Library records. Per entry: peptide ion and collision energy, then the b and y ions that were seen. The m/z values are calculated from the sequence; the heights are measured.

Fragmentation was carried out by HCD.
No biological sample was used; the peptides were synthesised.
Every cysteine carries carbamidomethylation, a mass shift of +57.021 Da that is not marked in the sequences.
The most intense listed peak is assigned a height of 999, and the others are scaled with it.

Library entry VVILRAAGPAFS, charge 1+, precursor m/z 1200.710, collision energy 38
199.14/999 b(2)
253.12/120 y(2)
312.23/739 b(3)
421.21/90 y(4)
425.31/140 b(4)
478.23/60 y(5)
581.41/440 b(5)
652.45/80 b(6)
776.40/90 y(8)
780.51/60 b(8)
889.49/60 y(9)
1095.67/60 b(11)

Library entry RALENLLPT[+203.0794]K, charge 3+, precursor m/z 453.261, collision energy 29
147.11/210 y(1)
292.66/20 b(5)^2
341.23/30 b(3)
349.20/50 b(6)^2
405.75/30 b(7)^2
470.27/80 b(4)
548.29/130 y(3)
584.32/450 b(5)
697.40/599 b(6)
810.48/999 b(7)

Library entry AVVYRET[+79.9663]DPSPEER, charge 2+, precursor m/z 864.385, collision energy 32
171.11/20 b(2)
175.12/70 y(1)
270.18/20 b(3)
304.16/110 y(2)
530.26/40 y(4)
589.35/30 b(5)
714.34/999 y(6)
718.39/30 b(6)
829.37/100 y(7)
899.40/30 b(7)
1014.43/240 b(8)
1198.51/10 b(10)
1424.61/20 b(12)